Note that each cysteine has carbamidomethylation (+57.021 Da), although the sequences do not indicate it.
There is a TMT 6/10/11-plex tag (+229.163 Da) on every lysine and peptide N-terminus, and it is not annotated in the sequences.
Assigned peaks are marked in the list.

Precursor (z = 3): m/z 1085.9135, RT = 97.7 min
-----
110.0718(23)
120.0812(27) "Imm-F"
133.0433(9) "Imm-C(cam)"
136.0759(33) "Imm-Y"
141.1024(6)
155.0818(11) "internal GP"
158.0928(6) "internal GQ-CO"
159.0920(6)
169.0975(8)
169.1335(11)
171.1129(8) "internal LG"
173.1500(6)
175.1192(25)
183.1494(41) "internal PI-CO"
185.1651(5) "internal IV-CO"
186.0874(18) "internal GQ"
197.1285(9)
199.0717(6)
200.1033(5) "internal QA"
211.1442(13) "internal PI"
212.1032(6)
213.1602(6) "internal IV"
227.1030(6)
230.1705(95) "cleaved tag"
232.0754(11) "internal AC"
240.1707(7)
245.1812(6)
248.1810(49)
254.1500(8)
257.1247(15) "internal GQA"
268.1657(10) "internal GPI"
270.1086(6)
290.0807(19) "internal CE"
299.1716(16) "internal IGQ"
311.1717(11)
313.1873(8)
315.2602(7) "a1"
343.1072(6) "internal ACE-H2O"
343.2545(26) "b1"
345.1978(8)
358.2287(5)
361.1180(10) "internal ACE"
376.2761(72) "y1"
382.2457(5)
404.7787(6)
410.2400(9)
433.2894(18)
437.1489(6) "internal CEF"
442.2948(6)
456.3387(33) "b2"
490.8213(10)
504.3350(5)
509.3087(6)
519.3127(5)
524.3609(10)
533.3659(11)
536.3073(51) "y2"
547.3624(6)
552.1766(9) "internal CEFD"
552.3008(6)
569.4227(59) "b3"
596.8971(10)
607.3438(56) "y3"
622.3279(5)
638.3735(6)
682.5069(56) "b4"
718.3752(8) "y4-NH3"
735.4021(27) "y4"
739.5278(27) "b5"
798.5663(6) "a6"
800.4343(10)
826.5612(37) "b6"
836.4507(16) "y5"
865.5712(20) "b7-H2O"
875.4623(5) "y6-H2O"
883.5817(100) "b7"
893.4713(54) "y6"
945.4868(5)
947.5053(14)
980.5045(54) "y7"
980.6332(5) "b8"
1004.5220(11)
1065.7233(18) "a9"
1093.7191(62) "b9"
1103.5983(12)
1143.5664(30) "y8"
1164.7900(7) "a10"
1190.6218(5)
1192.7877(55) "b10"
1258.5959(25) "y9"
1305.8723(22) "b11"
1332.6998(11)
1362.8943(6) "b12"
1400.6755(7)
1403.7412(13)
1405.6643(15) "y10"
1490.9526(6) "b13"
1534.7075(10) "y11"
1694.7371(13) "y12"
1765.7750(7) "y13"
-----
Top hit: ILLLGSGPIVIGQACEFDYSGTQACK
Probability: 99%
Modified residues: only the fixed ones
Theoretical neutral mass: 3254.7085 Da
Matched intensity: 76%
Protein's organism: Synechococcus elongatus
Order taken from the database: none

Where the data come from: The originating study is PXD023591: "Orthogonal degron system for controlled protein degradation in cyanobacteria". Biological source: Synechococcus elongatus PCC 7942 = FACHB-805. Acetone precipitation, TFE-assisted reduction/alkylation, trypsin/LysC digestion, C18 StageTip cleanup, TMT labelling and pooling; nanoLC C18 125-min gradient on Q Exactive HF-X, top-15 HCD DDA. Experimental condition: strain: PCC 7942; method: TMT labelling, nanoLC-MS/MS Q Exactive HF-X, HCD DDA; mixed conditions: uninduced, 2 h induced, 4 h induced degron system (3 replicates each). The protease used was trypsin.